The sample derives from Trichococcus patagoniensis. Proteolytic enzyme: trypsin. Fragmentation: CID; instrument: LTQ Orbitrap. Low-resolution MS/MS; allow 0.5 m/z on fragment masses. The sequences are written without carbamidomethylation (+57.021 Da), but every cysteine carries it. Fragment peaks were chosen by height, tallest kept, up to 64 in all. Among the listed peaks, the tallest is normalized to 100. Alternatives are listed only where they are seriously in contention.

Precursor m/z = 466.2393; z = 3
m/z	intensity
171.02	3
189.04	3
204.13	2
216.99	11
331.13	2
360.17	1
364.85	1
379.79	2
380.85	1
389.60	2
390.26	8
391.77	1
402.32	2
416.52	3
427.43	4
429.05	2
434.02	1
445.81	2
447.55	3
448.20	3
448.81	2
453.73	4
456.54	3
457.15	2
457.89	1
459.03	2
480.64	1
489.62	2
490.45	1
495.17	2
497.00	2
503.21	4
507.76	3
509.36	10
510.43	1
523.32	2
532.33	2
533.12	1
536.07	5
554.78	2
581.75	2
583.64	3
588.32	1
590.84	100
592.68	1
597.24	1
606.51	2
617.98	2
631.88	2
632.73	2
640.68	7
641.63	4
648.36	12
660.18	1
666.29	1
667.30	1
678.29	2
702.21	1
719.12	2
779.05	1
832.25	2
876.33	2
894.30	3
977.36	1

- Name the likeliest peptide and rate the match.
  {"TDYGKITDIGEGK": 0.99}

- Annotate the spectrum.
  204.13 -> y2 +GK | 503.21 -> y5 +IGE | 719.12 -> y7 +TD | 416.52 -> y8++ +I | 509.36 -> y10++ +GK | 590.84 -> y11++ +Y | 648.36 -> y12++ +D | 216.99 -> b2 +TD | 678.29 -> b6 | 894.30 -> b8 +TD | 189.04 -> a2 | 390.26 -> y4 or b7++

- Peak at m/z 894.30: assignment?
  m/z 894.30 corresponds to b8, i.e. the first 8 residues (TDYGKITD), charge 1+.

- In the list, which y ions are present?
  y2, y5, y7, y8, y10, y11 and y12.

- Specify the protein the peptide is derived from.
  Ribonuclease J (rnj, A0A2T5IRE2), residues 173 to 185.